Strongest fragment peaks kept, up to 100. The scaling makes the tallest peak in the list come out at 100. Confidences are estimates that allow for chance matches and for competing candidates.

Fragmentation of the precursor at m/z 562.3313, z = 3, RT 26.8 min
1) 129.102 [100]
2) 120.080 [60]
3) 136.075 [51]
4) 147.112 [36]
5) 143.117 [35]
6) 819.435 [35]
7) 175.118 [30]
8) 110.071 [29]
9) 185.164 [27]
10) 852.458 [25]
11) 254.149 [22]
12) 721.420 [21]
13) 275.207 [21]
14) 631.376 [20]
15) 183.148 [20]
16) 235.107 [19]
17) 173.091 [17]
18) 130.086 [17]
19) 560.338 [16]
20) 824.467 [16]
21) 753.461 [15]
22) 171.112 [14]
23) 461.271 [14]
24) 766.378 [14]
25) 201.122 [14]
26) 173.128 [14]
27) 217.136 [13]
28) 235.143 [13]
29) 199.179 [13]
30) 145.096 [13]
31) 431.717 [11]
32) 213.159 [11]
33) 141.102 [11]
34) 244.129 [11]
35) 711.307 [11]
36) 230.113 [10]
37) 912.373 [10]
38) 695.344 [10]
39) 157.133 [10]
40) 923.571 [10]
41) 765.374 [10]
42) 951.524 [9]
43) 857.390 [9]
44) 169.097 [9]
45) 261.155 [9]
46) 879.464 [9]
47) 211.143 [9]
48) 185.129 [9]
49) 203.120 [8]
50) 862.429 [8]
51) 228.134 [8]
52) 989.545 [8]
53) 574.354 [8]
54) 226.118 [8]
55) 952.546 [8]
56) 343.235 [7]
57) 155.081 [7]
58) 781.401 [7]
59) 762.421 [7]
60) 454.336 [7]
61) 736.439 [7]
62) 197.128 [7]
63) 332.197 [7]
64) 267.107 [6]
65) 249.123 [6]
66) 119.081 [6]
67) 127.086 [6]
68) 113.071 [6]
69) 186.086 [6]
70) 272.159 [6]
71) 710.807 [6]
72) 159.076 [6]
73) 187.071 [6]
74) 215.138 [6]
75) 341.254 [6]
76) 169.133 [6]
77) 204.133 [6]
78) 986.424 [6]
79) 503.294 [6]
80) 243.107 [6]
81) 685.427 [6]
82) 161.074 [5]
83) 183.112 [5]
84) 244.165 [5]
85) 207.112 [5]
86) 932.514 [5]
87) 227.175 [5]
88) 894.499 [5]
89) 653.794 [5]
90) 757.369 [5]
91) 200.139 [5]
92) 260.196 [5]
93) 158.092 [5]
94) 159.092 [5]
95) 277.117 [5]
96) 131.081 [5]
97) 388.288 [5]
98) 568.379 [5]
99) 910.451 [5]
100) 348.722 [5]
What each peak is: 147.112 = y(1), 275.207 = y(2), 461.271 = y(4), 560.338 = y(5), 631.376 = y(6), 762.421 = y(7), 819.435 = y(8), 932.514 = y(9), 989.545 = y(10), 341.254 = b(3), 454.336 = b(4), 568.379 = b(5), 348.722 = b(6)++, 753.461 = b(7), 923.571 = b(9), 129.102 = y(1)-H2O, 130.086 = y(1)-NH3, 272.159 = y(5)-NH3++, 736.439 = b(7)-NH3
Peptide candidates:
1) KIVINQGLGMAVADKK 99%
PTMs: none
Calculated mass: 1683.9706 Da
Error: +0.9 ppm
Share of listed intensity explained: 27%
Bonds covered: 12 of 15
Neutral mass: 1683.972 Da

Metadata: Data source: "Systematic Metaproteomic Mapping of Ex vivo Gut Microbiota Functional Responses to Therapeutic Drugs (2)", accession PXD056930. Sample conditions: organism: human gut metagenome; material: feces (ex vivo cultured gut microbiota). Protease: trypsin. Recorded with HCD fragmentation (instrument: Orbitrap Exploris 480).